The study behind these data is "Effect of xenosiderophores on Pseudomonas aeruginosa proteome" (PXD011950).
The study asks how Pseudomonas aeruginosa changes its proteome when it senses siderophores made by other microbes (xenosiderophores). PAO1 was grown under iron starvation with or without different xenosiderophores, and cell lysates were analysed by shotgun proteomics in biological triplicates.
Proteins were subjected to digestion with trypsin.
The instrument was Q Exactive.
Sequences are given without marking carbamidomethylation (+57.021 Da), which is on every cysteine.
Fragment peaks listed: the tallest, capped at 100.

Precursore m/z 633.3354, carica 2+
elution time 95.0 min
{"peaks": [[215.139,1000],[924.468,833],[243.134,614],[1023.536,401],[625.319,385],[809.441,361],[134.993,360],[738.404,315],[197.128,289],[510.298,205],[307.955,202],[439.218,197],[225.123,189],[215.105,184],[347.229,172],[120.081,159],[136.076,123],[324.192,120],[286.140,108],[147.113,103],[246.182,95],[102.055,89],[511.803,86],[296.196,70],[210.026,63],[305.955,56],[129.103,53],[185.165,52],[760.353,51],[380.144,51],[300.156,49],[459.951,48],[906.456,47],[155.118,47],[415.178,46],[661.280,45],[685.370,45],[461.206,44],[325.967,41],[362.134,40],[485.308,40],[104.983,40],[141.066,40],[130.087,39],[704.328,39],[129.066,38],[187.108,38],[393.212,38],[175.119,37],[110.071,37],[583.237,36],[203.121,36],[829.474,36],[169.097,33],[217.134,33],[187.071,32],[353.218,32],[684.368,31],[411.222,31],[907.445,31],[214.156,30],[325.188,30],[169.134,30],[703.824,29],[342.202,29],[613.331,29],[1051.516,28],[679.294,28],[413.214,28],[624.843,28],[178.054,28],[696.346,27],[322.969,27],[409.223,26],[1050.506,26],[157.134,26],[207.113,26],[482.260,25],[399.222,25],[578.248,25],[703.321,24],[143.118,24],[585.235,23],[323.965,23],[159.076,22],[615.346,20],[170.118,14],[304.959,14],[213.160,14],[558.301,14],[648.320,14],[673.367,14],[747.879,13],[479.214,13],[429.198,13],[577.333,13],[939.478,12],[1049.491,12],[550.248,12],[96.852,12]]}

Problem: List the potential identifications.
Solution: ELVDAIDYTVK - 0.99

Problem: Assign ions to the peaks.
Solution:
| m/z | ion |
|---|---|
| 102.055 | a1 |
| 129.103 | y1-H2O |
| 130.087 | y1-NH3 |
| 136.076 | imm. Y |
| 147.113 | y1 |
| 159.076 | int DA-CO |
| 185.165 | int LV-CO |
| 187.071 | int DA |
| 213.160 | int LV |
| 215.139 | a2 |
| 225.123 | b2-H2O |
| 243.134 | b2 |
| 246.182 | y2 |
| 286.140 | int VDA |
| 300.156 | int DAI |
| 324.192 | b3-H2O |
| 342.202 | b3 |
| 347.229 | y3 |
| 362.134 | int DYT-H2O |
| 380.144 | int DYT |
| 399.222 | int LVDA |
| 439.218 | b4-H2O |
| 479.214 | int DYTV |
| 510.298 | y4 |
| 625.319 | y5 |
| 738.404 | y6 |
| 809.441 | y7 |
| 906.456 | y8-H2O |
| 907.445 | y8-NH3 |
| 924.468 | y8 |
| 1023.536 | y9 |

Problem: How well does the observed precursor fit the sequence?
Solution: The calculated m/z equals 633.3348; accordingly, the error equals +0.9 ppm.

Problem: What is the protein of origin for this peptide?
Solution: Probable dipeptidase (PA2393, Q9I187), residues 368 to 378.

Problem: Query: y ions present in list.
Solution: y1, y2, y3, y4, y5, y6, y7, y8 and y9.